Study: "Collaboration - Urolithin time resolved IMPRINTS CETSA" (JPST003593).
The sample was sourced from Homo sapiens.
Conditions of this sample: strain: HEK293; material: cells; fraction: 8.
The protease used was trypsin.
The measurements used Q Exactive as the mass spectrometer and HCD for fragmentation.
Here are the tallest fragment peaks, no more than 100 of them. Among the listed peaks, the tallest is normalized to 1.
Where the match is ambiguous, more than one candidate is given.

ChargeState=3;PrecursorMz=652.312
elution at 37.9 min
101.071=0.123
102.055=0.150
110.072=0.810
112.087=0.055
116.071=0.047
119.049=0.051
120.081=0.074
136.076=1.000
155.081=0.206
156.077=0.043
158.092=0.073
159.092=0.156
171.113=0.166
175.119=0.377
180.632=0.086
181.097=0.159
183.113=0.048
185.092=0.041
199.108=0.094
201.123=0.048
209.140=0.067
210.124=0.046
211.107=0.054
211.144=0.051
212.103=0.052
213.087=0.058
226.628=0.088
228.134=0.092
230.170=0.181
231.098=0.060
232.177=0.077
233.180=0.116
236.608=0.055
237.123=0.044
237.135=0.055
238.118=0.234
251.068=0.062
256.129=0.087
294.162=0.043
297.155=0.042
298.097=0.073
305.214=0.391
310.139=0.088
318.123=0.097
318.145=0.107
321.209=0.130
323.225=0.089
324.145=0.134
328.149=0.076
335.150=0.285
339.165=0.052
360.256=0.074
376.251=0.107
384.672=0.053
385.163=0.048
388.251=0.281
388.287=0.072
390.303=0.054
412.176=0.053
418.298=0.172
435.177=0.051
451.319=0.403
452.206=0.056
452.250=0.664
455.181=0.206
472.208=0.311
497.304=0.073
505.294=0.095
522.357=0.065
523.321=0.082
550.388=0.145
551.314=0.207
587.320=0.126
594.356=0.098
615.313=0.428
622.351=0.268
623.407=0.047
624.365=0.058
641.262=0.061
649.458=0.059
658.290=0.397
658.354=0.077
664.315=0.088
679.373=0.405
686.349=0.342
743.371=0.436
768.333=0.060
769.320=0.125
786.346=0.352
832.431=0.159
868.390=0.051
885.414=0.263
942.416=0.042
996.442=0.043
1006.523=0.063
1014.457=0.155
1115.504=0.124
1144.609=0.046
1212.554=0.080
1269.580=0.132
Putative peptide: (+304.21)-M(+15.99)YAGPTEVQWHC(+57.02)R, 0.99
Formula: C79[13C]7H128N22[15N]2O24S2
Monoisotopic mass: 1953.9150 Da
Intensity explained: 71%
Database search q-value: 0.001
Protein: Bifunctional 3'-phosphoadenosine 5'-phosphosulfate synthase 1 (PAPSS1, O43252)
Ion assignments:
immonium Y	136.076
immonium H	110.072
b_1	452.250
b_4	743.371
b_2	615.313
b_4-CH4SO	679.373
y_4	658.290
intact tag	305.214
y_1	175.119
y_5	786.346
b_3	686.349
y_3	472.208
y_2	335.150
b_3-CH4SO	622.351
y_6	885.414
int. GPT-H2O	238.118
b_2-CH4SO	551.314
y_3-NH3	455.181
int. GP	155.081
int. PT-CO	171.113
int. PT-H2O	181.097
immonium W	159.092
y_7	1014.457
immonium E	102.055
int. WH	324.145
y_10	1269.580
a_2	587.320
y_5-NH3	769.320
y_8	1115.504
immonium Q	101.071
y_2-NH3	318.123
int. PT	199.108
int. VQ	228.134
int. PTE-H2O	310.139
int. GPT	256.129
y_9	1212.554
a_3	658.354
int. PTE	328.149
int. HC(+57.02)	298.097
y_1-NH3	158.092
b_7-CH4SO	1006.523
y_4-NH3	641.262
int. TE	231.098
int. TE-H2O	213.087
int. QWH	452.206
y_3^2+	236.608
immonium R-NH3	112.087
y_6-NH3	868.390
y_5-NH3^2+	385.163
y_7-H2O	996.442